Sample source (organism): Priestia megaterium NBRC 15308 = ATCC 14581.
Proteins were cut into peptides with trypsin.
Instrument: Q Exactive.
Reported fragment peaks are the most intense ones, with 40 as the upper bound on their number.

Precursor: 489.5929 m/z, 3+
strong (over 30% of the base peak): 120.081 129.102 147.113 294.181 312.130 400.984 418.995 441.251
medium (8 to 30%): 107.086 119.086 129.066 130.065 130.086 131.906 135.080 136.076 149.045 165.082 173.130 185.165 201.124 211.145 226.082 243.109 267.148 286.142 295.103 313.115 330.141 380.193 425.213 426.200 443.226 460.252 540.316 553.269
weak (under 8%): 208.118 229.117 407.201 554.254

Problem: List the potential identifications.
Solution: QNSLQAGDLVFFK
Probability: 0.99

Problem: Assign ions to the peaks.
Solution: 120.081 (imm. F) | 147.113 (y1) | 129.102 (y1-H2O) | 441.251 (y3) | 294.181 (y2) | 312.130 (b3-H2O) | 130.086 (y1-NH3) | 426.200 (b4-NH3) | 540.316 (y4) | 553.269 (b5-H2O) | 313.115 (b3-NH3) | 425.213 (b4-H2O) | 201.124 (internal-SL) | 129.066 (internal-AG) | 226.082 (b2-NH3) | 443.226 (b4) | 243.109 (b2) | 173.130 (internal-SL-CO) | 330.141 (b3) | 229.117 (internal-DL) | 554.254 (b5-NH3)

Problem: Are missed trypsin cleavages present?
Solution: No missed sites.